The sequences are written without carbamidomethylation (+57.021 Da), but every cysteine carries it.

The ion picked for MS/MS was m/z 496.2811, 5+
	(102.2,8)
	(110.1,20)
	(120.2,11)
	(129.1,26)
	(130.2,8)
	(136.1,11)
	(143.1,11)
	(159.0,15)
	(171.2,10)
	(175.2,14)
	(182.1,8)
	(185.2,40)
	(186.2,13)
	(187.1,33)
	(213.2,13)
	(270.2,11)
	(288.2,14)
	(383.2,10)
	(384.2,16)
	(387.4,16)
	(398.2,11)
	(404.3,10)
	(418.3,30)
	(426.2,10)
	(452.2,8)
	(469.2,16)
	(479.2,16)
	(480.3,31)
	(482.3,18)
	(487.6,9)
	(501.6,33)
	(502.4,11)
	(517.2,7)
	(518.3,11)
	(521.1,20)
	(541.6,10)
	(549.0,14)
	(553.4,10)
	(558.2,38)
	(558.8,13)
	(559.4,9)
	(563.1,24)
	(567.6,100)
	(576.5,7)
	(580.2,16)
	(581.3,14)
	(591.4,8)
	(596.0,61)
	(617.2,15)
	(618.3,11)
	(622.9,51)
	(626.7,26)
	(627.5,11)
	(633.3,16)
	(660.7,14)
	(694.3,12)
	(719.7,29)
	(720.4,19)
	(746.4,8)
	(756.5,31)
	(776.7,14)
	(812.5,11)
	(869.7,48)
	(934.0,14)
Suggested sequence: VLGETIKDALGEHILDRVETIR (99%)
Modifications: none
Calculated monoisotopic mass: 2476.3649 Da
Intensity explained: 27%
Backbone bonds with an ion: 10 of 21
Fragment annotation: [(185.2, "a2"), (558.2, "y9++"), (501.6, "y8++"), (480.3, "y12+++"), (719.7, "y12++"), (521.1, "b10++"), (110.1, "imm(H)"), (482.3, "b5-H2O"), (387.4, "y6++"), (617.2, "y5"), (288.2, "y2"), (175.2, "y1"), (213.2, "b2"), (518.3, "y4"), (270.2, "b3")]

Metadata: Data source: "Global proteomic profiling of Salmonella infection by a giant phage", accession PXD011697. Source species: Salmonella phage SPN3US. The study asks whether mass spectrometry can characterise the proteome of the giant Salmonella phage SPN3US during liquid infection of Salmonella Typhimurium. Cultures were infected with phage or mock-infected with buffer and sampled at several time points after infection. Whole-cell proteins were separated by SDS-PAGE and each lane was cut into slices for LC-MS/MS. Conditions of this sample: material: cells; medium: M9CA medium with glucose. Cleavage enzyme: trypsin. The mass spectrometer was Orbitrap Fusion Lumos. Fragment m/z values are accurate only to about 0.5.